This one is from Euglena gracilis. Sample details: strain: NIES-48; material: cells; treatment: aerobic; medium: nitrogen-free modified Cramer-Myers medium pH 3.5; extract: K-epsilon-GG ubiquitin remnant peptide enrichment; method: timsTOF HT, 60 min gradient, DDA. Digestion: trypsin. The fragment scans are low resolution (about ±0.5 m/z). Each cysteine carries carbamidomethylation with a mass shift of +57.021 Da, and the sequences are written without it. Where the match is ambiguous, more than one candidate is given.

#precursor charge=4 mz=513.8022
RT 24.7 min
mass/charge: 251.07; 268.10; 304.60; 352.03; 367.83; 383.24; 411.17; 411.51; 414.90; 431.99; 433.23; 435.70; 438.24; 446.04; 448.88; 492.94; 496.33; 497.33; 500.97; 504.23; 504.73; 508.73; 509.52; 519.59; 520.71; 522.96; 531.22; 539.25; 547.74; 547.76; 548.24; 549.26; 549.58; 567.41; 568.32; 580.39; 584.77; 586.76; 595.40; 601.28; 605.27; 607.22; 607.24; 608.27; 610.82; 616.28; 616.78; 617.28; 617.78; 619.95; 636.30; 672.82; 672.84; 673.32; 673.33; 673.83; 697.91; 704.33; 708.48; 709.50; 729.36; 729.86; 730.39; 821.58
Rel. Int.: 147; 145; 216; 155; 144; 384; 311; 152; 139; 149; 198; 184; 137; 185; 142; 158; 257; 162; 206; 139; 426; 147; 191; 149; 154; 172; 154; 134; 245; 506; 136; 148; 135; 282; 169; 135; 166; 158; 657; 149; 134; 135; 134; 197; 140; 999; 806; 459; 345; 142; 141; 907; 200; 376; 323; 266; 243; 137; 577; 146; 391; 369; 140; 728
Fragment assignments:
383.24 → b3
411.17 → y9+++ or b7++
496.33 → b4
547.76 → y8++
595.40 → b5
616.28 → y9++
672.82 → y10++
708.48 → b6
709.50 → b6 isotope
729.36 → y11++
821.58 → b7
Peptide candidates:
- RIILVLIHSHNRYVYR	99%
Formula: C95H154N30O21
Monoisotopic mass: 2051.1905 Da
Precursor error: -5.2 ppm
Share of listed intensity explained: 35%
Bonds covered: 6 of 15
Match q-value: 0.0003
Observed mass: 2051.180 Da
Residues the ladder does not order: R1-I3, S9-R16